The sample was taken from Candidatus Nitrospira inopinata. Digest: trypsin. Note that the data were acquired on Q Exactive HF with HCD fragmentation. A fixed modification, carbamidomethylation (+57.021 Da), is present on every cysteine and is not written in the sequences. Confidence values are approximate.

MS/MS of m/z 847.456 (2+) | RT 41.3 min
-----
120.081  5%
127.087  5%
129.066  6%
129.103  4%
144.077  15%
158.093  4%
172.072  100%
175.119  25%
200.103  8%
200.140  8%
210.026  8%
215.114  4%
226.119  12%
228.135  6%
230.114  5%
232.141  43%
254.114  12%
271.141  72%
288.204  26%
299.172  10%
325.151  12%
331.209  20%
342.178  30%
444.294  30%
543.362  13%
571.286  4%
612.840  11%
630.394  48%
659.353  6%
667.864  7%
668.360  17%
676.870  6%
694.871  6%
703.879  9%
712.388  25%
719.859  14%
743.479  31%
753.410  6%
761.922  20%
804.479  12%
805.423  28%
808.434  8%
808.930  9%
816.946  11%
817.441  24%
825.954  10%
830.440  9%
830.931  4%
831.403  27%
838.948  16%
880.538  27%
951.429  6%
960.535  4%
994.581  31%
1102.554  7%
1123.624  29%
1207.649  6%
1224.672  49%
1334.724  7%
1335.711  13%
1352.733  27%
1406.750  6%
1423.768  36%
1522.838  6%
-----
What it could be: {"(+43.01)-QVAQTENHLSVLVGR": 0.85}
Modified residues: carbamylation on the N-terminus; Formula: C71H120N24O24; Monoisotopic mass: 1692.8907 Da; Intensity explained: 76%; Cleavages seen: 14 of 14; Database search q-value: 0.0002; From protein: Outer membrane protein OprM (oprM, A0A0S4KS28); Position in protein: 233-247; Organism: Candidatus Nitrospira; Measured neutral mass: 1692.897 Da
Peak identities:
m/z 175.119: y1+
m/z 232.141: y2+
m/z 331.209: y3+
m/z 444.294: y4+
m/z 543.362: y5+
m/z 630.394: y6+
m/z 743.479: y7+
m/z 880.538: y8+
m/z 994.581: y9+
m/z 1123.624: y10+
m/z 1224.672: y11+
m/z 612.840: y11++
m/z 1352.733: y12+
m/z 676.870: y12++
m/z 1423.768: y13+
m/z 712.388: y13++
m/z 1522.838: y14+
m/z 761.922: y14++
m/z 172.072: b1+
m/z 271.141: b2+
m/z 342.178: b3+
m/z 571.286: b5+
m/z 951.429: b8+
m/z 158.093: y1-NH3+
m/z 215.114: y2-NH3+
m/z 1207.649: y11-NH3+
m/z 1334.724: y12-H2O+
m/z 1335.711: y12-NH3+
m/z 667.864: y12-H2O++
m/z 668.360: y12-NH3++
m/z 1406.750: y13-NH3+
m/z 703.879: y13-NH3++
m/z 753.410: y14-NH3++
m/z 254.114: b2-NH3+
m/z 325.151: b3-NH3+
m/z 144.077: a1+
m/z 838.948: parent-NH3++
m/z 200.103: int AQ
m/z 230.114: int QT
m/z 299.172: int VAQ